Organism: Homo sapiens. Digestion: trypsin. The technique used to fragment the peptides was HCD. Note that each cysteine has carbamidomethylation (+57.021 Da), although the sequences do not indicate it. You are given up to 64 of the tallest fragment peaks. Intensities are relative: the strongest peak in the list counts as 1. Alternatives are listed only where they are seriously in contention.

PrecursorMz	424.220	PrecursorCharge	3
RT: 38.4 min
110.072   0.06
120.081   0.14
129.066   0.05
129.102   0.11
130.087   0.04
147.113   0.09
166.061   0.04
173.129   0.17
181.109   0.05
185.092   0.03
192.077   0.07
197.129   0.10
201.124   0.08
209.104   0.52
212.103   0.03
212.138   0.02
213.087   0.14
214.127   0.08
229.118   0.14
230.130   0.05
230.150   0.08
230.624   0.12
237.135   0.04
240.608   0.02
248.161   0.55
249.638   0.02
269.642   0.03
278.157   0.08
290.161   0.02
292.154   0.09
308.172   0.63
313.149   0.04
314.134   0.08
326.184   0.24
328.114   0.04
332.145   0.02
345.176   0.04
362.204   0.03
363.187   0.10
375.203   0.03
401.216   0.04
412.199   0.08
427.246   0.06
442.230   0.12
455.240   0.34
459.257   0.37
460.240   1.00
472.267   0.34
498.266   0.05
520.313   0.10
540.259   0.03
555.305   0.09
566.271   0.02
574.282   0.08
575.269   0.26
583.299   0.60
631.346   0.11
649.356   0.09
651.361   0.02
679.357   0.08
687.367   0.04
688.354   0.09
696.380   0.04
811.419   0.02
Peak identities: y1 +K 147.113, y2 +T 248.161, y3 +N[Deamidated] 363.187, y4 +P 460.240, y4++ 230.624, y5 +D 575.269, y6 +I 688.354, b2 +AH 209.104, b3 +V 308.172, b4 +F 455.240, b5 +Q 583.299, b5++ 292.154, b6 +I 696.380, y1-H2O 129.102, y1-NH3 130.087, y2-H2O 230.150, y3-H2O 345.176, y4-H2O 442.230, b3-H2O 290.161, b5-NH3 566.271, b6-NH3 679.357, a2 181.109, a4 427.246, a5 555.305, internal DP-CO 185.092, internal ID-CO 201.124, internal DP 213.087, internal ID 229.118, internal HV 237.135, internal PN[Deamidated]T 314.134, internal DPN[Deamidated] 328.114, internal VFQ 375.203, Imm-H 110.072, Imm-F 120.081
Peptide candidates:
  AHVFQIDPN[Deamidated]TK [99%]
Modifications: deamidation on N9; Calculated mass: 1269.6354 Da